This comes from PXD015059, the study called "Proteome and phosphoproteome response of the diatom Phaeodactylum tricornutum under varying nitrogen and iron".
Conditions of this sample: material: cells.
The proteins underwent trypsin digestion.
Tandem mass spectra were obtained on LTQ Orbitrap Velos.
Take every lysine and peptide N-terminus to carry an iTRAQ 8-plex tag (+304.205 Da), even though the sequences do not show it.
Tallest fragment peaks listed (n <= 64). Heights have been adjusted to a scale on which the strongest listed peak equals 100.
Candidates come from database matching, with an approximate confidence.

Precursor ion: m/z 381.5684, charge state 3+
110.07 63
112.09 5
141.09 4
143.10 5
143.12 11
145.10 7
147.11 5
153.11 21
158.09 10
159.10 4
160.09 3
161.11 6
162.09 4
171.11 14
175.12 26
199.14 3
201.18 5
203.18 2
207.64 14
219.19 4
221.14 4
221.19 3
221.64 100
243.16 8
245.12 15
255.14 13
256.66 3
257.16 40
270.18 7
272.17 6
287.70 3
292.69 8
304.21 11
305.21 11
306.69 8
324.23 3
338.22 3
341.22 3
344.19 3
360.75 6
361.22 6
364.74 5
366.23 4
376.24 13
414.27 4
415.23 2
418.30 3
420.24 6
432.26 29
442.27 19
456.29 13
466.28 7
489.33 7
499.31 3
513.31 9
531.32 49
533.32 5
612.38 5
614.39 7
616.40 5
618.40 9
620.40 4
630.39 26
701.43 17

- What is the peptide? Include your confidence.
  HAVVAVSR
Confidence: confident, 99%

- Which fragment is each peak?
  - 221.64: b1^2+
- 110.07: immonium H
- 531.32: y5
- 257.16: b2^2+
- 432.26: y4
- 175.12: y1
- 630.39: y6
- 442.27: b1
- 701.43: y7
- 245.12: y2-17
- 171.11: internal AV
- 305.21: whole tag
- 143.12: internal AV-28
- 158.09: y1-17
- 513.31: b2
- 306.69: b3^2+
- 270.18: internal AVV
- 361.22: y3
- 112.09: immonium R-17
- 612.38: b3
- 414.27: a1
- 344.19: y3-17
- 341.22: internal AVVA
- 199.14: internal VV
- 415.23: y4-17

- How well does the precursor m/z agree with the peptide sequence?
  Calculation gives m/z 381.5698, hence an error of -3.6 ppm.

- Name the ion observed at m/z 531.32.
  m/z 531.32 corresponds to y5, i.e. the last 5 residues (VAVSR), charge 1+.